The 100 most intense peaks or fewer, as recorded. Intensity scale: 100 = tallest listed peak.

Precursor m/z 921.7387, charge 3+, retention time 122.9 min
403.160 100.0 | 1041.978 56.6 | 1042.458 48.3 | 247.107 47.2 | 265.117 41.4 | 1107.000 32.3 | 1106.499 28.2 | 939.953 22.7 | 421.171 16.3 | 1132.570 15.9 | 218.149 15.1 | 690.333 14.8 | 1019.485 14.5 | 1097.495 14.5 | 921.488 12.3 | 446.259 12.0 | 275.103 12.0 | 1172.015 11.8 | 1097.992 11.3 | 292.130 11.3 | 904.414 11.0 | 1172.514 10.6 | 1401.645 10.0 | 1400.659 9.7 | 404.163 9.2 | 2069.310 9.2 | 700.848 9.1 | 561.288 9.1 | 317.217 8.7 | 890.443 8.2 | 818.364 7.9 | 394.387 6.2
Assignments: y2 218.149, a2 265.117, b2-H2O 275.103, int YQ 292.130, y3 317.217, b3-H2O 403.160, b3-H2O M+1 404.163, b3 421.171, y4 446.259, y5 561.288, y6 690.333, y8 890.443, y15 2+ 904.414, y9 1019.485, y18 2+ 1041.978, y19-H2O 2+ 1097.495, y19-H2O 2+ M+1 1097.992, y19 2+ 1106.499, y19 2+ M+1 1107.000, y10 1132.570, y20 2+ 1172.015, y20 2+ M+1 1172.514, y12 1400.659
Assignment: EYQMEGFAMFEHMIESIEDEVAK (confident)
Elemental formula: C121H179N27O41S3 | Calculated mass: 2762.1914 Da | Share of listed intensity explained: 73% | Taxon: Bacillus subtilis | Residues the ladder does not order: E1-Q3, G6-A8, M9-E11, H12-M13, S16-I17, A22-K23

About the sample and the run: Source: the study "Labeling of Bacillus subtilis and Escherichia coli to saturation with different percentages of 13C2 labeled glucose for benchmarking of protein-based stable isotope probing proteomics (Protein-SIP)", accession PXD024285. The study covers Escherichia coli and Bacillus subtilis subsp. subtilis 6051-HGW. Sample conditions: strain: ATCC 6051; material: cells; medium: Bacillus minimal medium with glucose; treatment: glucose-2-13C labeling; dose: 0% 13C2 glucose (natural abundance). The proteins underwent trypsin digestion. Instrument: Q Exactive Plus, HCD.